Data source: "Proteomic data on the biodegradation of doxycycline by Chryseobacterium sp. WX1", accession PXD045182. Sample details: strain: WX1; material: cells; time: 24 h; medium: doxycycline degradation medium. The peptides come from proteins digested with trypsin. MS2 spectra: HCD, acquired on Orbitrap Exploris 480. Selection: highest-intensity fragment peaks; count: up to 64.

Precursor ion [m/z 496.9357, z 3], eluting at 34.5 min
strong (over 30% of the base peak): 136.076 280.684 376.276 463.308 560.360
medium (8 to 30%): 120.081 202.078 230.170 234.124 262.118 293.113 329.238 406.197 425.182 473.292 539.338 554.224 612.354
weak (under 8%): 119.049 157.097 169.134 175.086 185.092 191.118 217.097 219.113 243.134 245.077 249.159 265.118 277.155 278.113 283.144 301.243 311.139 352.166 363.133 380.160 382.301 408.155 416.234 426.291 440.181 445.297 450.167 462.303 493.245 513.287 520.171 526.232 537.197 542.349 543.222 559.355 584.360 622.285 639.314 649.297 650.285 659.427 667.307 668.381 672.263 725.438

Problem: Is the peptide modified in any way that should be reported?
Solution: Affirmative: a TMT 6/10/11-plex tag on K10.

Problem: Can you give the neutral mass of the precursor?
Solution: 1487.785 Da, where the mass equals 3 times (m/z − 1.00728).

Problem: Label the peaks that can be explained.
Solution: 376.276: y1, 463.308: y2, 560.360: y3, 280.684: y3(2+), 659.427: y4, 262.118: b2, 425.182: b3, 554.224: b4, 667.307: b5, 445.297: y2-H2O, 542.349: y3-H2O, 408.155: b3-NH3, 537.197: b4-NH3, 649.297: b5-H2O, 650.285: b5-NH3, 234.124: a2, 526.232: a4, 639.314: a5, 157.097: PS-CO internal, 185.092: PS internal, 243.134: EL internal, 249.159: LY-CO internal, 265.118: YE-CO internal, 277.155: LY internal, 283.144: FY-CO internal, 293.113: YE internal, 311.139: FY internal, 406.197: YEL internal, 440.181: FYE internal, 120.081: immonium F, 136.076: immonium Y, 230.170: intact tag

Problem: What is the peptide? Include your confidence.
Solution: NFYELYVPSK[TMT6plex] (confidence 0.99)

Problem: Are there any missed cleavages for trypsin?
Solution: The peptide contains none.

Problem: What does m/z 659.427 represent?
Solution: At m/z 659.427: y4, corresponding to the last 4 residues (VPSK), charge 1+.

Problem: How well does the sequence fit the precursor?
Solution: The calculated m/z equals 496.9361; accordingly, the error equals -0.7 ppm.

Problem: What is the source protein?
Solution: TetR/AcrR family transcriptional regulator (EG352_14060, A0A1Z3W6F7, Chryseobacterium indologenes), residues 170 to 179 (shared; other genes: 2).